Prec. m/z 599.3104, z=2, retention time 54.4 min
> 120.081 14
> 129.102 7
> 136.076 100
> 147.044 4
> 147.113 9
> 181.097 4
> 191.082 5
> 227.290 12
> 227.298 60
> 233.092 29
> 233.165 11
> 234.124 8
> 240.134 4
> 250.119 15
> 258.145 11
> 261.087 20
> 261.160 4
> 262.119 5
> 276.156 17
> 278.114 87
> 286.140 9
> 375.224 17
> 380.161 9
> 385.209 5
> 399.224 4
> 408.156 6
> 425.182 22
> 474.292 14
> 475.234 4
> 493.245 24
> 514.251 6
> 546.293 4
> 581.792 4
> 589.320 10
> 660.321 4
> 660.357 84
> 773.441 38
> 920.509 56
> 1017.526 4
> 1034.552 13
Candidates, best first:
  YNFIADVVEK [near certain, 99%]
Theoretical neutral mass: 1196.6077 Da; Precursor error: -1.2 ppm; Matched intensity: 77%; Bond coverage: 9 of 9; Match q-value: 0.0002; Stretches of unproven order: none
Fragment ions:
> 120.081 14 "imm F"
> 129.102 7 "y1-H2O"
> 136.076 100 "imm Y"
> 147.044 4 "?"
> 147.113 9 "y1"
> 181.097 4 "?"
> 191.082 5 "?"
> 227.290 12 "?"
> 227.298 60 "?"
> 233.092 29 "?"
> 233.165 11 "int FI-CO"
> 234.124 8 "int NF-CO"
> 240.134 4 "?"
> 250.119 15 "a2"
> 258.145 11 "y2-H2O"
> 261.087 20 "b2-NH3"
> 261.160 4 "int FI"
> 262.119 5 "int NF"
> 276.156 17 "y2"
> 278.114 87 "b2"
> 286.140 9 "int ADV"
> 375.224 17 "y3"
> 380.161 9 "?"
> 385.209 5 "int ADVV"
> 399.224 4 "int IADV"
> 408.156 6 "b3-NH3"
> 425.182 22 "b3"
> 474.292 14 "y4"
> 475.234 4 "?"
> 493.245 24 "?"
> 514.251 6 "?"
> 546.293 4 "?"
> 581.792 4 "?"
> 589.320 10 "y5"
> 660.321 4 "?"
> 660.357 84 "y6"
> 773.441 38 "y7"
> 920.509 56 "y8"
> 1017.526 4 "y9-NH3"
> 1034.552 13 "y9"

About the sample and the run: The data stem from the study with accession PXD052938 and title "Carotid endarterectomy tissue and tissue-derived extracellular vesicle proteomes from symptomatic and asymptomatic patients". The biological material was derived from Homo sapiens. For digestion, trypsin was used. Instrument: Orbitrap Exploris 480 (fragmentation by HCD).